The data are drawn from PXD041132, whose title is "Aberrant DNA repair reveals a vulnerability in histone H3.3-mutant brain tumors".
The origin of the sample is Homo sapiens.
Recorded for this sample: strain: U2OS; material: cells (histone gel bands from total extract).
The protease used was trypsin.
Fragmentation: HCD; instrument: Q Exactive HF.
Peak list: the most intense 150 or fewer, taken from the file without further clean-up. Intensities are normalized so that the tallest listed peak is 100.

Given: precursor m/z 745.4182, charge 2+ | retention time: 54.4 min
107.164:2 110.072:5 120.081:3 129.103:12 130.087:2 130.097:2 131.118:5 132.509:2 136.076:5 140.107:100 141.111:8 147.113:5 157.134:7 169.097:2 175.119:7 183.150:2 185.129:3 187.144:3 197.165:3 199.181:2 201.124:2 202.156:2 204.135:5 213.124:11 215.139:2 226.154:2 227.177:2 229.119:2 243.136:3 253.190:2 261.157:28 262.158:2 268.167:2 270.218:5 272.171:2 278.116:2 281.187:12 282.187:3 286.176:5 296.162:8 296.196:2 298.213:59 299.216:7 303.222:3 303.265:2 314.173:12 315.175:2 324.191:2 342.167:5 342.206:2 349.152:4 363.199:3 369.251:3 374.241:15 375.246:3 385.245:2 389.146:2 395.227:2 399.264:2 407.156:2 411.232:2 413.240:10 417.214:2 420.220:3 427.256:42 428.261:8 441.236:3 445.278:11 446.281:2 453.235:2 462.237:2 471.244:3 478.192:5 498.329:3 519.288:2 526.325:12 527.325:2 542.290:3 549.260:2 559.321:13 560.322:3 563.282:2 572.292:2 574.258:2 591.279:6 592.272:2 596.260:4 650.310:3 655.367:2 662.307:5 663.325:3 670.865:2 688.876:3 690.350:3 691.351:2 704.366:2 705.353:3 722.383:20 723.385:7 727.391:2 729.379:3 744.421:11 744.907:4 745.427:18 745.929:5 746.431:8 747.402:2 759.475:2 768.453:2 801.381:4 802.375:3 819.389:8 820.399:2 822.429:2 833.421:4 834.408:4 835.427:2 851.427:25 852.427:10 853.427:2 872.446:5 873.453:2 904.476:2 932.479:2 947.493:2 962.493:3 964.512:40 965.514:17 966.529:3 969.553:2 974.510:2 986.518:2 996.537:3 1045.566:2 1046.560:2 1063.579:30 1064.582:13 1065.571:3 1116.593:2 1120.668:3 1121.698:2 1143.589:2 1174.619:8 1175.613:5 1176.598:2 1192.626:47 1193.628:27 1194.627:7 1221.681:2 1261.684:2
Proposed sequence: LK[Propionyl]EVLEYNAIGGK (highly likely, 90%)
Modifications: propionylation on K2
Error: +2.0 ppm
Explained intensity: 64%
Cleavages seen: 12 of 12
From protein: Farnesyl pyrophosphate synthase (FDPS, P14324)
Position in protein: 111-123
Assignments:
- 298.213: b2+
- 1192.626: y11+
- 427.256: b3+
- 964.512: y9+
- 1063.579: y10+
- 261.157: y3+
- 1193.628: y11+ isotope
- 851.427: y8+
- 722.383: y7+
- 965.514: y9+ isotope
- 374.241: y4+
- 559.321: y6+
- 1064.582: y10+ isotope
- 129.103: y1-H2O+
- 314.173: int K[Propionyl]E
- 526.325: b4+
- 281.187: b2-NH3+
- 445.278: y5+
- 852.427: y8+ isotope
- 413.240: int K[Propionyl]EV
- 296.162: int K[Propionyl]E-H2O
- 1174.619: y11-H2O+
- 428.261: b3+ isotope
- 299.216: b2+ isotope
- 1194.627: y11+ 2nd isotope
- 723.385: y7+ isotope
- 157.134: int AI-CO
- 478.192: int EYNA
- 1175.613: y11-H2O+ isotope
- 204.135: y2+
- 270.218: a2+
- 286.176: int K[Propionyl]E-CO
- 136.076: immonium Y
- 147.113: y1+
- 834.408: y8-NH3+
- 833.421: y8-H2O+
- 349.152: int YNA
- 498.329: a4+
- 185.129: int AI
- 471.244: int EVLE
- 688.876: y12++
- 243.136: int LE
- 375.246: y4+ isotope
- 542.290: y6-NH3+
- 705.353: y7-NH3+
- 560.322: y6+ isotope
- 947.493: y9-NH3+
- 130.087: y1-NH3+
- 315.175: int K[Propionyl]E isotope
- 201.124: int EV-CO
- 262.158: y3+ isotope
- 1116.593: b9+
- 853.427: y8+ 2nd isotope
- 768.453: b6+
- 215.139: int LE-CO
- 342.206: int EVL
- 395.227: int K[Propionyl]EV-H2O
- 399.264: a3+
- 389.146: int EYN-H2O
- 417.214: y8-H2O++
- 324.191: int EVL-H2O
- 1046.560: y10-NH3+
- 278.116: int YN
- 407.156: int EYN
- 462.237: int YNAI
- 229.119: int EV
- 1045.566: b8+
- 446.281: y5+ isotope
- 527.325: b4+ isotope